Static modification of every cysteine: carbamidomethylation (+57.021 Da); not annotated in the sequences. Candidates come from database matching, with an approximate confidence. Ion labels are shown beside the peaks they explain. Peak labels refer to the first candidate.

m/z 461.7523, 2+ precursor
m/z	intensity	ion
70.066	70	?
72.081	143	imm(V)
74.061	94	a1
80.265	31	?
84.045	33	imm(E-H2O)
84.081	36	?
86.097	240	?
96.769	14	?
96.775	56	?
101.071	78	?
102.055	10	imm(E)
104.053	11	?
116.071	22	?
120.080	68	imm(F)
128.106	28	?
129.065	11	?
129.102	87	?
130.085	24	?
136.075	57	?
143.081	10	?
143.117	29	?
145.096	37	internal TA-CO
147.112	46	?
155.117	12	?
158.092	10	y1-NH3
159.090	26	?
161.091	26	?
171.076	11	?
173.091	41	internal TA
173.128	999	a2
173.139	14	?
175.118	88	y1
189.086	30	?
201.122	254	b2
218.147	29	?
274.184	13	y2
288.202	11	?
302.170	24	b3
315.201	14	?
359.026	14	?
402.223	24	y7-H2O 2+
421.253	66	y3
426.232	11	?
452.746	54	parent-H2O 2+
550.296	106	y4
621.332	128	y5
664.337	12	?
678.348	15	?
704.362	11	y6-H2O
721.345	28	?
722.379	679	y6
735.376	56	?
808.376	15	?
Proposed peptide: TVTAEFVR
Posterior probability: 99%
Modified residues: none
Molecular formula: C41H67N11O13
Monoisotopic mass: 921.4920 Da
Mass error: -2.1 ppm
Cleavages seen: 6 of 7
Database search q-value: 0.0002
Precursor neutral mass: 921.490 Da
Residues whose order the peaks leave open: T1-V2

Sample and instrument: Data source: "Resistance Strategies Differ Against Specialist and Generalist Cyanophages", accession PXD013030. Conditions of this sample: organism: Synechococcus; treatment: cyanophage infection. Protease for the digest: trypsin. Peptides were fragmented with HCD and the spectra were recorded on Q Exactive.